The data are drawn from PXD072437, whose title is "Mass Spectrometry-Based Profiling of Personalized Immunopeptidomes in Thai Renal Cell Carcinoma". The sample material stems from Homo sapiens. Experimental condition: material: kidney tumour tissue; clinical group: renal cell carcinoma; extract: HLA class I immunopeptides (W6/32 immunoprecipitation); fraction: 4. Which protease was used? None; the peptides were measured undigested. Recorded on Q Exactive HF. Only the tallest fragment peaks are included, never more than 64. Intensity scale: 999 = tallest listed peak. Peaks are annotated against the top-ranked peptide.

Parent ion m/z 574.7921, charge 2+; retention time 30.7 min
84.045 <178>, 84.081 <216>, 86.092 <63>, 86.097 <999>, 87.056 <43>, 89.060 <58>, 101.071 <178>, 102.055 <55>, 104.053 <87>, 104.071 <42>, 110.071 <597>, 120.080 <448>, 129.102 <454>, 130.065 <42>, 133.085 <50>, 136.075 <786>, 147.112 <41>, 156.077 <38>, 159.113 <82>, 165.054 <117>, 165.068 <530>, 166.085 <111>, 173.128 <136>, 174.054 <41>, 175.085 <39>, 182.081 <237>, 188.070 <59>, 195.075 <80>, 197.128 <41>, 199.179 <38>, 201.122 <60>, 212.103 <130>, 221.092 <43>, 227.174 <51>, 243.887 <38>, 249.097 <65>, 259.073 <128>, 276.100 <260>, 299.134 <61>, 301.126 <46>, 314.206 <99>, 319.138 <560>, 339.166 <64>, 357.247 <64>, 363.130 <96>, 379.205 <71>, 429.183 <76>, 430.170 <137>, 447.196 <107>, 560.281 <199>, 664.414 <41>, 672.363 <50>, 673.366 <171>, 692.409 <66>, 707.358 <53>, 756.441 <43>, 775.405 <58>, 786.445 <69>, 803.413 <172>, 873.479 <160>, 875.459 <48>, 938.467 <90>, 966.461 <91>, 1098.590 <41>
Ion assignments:
84.05: imm(Q-NH3)
86.10: imm(L/I)
101.07: imm(Q)
104.05: imm(M)
110.07: imm(H)
136.08: imm(Y)
173.13: internal SL-CO
182.08: y1
199.18: internal LI-CO
201.12: internal SL
212.10: b2-CH4SO
227.17: internal LI
259.07: b2-NH3
276.10: b2
299.13: b3-CH4SO
301.13: y2-H2O
314.21: internal SLI
319.14: y2
363.13: b3
379.21: internal LQH
429.18: y3-H2O
430.17: y3-NH3
447.20: y3
560.28: y4
673.37: y5
786.45: y6
873.48: y7
Candidate: M[+15.9949]QSLILQHY (prob. 0.99)
Modifications: oxidation on M1 | Elemental formula: C51H81N13O15S | Calculated mass: 1147.5696 Da | Precursor error: +0.1 ppm | Intensity explained: 61% | Backbone bonds with an ion: 7 of 8 | Measured neutral mass: 1147.570 Da | Order taken from the database: M1-Q2